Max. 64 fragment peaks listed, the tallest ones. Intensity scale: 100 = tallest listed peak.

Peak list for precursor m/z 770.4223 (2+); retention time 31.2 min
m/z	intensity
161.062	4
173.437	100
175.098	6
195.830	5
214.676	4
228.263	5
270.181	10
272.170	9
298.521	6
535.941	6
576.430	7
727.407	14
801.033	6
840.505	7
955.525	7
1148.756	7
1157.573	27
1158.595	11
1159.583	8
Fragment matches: y2 +PR (272.170), y7 (727.407), y8 +I (840.505), y9 +D (955.525), y11 +DS (1157.573), b3 +VGI (270.181)
Peptide: VGILDSDITGPSIPR
Chance of being right: 90%
PTMs: none
Precursor mass error: -0.2 ppm
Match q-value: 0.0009
Source protein: Iron-sulfur cluster carrier protein (CD630_17300, Q186T9)
Protein positions: 62-76
Precursor neutral mass: 1538.830 Da

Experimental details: The sample analysed here came from Clostridioides difficile 630. Experimental condition: strain: 630; material: cell lysate; extract: RNA-bait pull-down eluate (streptavidin beads). For digestion, trypsin was used. Mass spectrometer Orbitrap Fusion, fragmentation HCD.